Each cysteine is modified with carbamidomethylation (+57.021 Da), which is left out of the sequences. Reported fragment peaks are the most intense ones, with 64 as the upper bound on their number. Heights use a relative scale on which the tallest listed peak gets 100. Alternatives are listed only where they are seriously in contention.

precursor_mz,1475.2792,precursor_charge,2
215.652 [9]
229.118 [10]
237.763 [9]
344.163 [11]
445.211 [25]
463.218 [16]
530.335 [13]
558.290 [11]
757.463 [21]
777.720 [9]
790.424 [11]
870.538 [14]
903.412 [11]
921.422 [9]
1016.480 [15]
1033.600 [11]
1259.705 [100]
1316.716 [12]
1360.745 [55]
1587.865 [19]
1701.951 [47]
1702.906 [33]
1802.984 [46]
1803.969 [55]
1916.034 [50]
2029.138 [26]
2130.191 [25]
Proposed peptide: DIETPTYTILTNNITPEYINLELLR
ID confidence: 99%
Alternatives: none in contention
PTMs: none | Molecular formula: C133H213N31O44 | Error: +1.9 ppm | Matched intensity: 66% | Bond coverage: 12 of 24 | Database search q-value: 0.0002 | Order not shown by the fragments: D1-I2, E3-Y7, T11-N12, N13-I14, P16-E17, N20-L21, E22-R25
Labelled peaks: b2 229.118; int. TPTY 463.218; y4 530.335; y6 757.463; y7 870.538; b8-H2O 903.412; b8 921.422; b9-H2O 1016.480; y8 1033.600; y10 1259.705; y11 1360.745; y13 1587.865; y15 1802.984; y16 1916.034; y17 2029.138; y18 2130.191

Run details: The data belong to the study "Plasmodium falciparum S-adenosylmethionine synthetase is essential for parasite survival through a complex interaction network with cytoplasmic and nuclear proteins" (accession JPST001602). Conditions of this sample: organism: Plasmodium falciparum; strain: NF54; extract: streptavidin pull-down of biotinylated proteins; method: nanoLC-MS/MS Orbitrap Exploris 480 DDA positive mode. The proteins were cleaved with trypsin. Precursors were fragmented using HCD.